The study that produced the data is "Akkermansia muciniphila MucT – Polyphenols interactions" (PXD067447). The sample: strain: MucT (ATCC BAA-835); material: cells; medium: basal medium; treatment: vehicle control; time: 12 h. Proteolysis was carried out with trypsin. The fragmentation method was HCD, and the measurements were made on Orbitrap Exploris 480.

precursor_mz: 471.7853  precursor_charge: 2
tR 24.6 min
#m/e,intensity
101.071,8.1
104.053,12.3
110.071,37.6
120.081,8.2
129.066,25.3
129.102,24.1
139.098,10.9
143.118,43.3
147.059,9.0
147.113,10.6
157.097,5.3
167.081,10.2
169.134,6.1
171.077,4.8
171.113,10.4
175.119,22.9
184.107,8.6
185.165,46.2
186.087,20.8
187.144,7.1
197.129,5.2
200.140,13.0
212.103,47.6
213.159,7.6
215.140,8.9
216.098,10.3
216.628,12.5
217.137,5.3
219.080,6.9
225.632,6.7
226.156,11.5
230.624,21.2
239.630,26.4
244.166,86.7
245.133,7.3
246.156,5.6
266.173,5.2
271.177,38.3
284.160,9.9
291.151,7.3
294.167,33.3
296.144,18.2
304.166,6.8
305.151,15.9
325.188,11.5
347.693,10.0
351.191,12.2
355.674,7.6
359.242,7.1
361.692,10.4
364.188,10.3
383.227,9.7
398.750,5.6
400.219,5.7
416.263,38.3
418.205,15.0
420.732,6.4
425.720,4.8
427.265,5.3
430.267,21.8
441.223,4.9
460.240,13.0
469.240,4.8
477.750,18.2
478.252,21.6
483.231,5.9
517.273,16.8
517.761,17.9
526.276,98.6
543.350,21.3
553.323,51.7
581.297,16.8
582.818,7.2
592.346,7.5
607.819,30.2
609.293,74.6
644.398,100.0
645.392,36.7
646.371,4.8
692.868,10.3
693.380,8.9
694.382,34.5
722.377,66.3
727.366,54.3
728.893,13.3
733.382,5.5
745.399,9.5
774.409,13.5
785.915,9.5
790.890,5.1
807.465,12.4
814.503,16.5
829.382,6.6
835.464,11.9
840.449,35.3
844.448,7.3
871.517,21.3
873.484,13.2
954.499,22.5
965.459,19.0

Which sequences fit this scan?
* AGGITLSVPK | 99%

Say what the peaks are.
y1 +K (147.113); y2 +P (244.166); y4 +SV (430.267); y5 +L (543.350); y6 +T (644.398); y8 +GI (814.503); y9 +G (871.517); b2 +AG (129.066); b3 +G (186.087); b5 +IT (400.219); y1-H2O (129.102); y2-H2O (226.156); y8-H2O^2+ (398.750); y9-H2O^2+ (427.265); a2 (101.071)
Probable co-eluting peptide: VITNAGLHGFVEKVNER, charge 4, m/z 471.51; its peaks: y1 (175.119); b2 (213.159); y3 (418.205); y4 (517.273); y6 (774.409); y7 (873.484)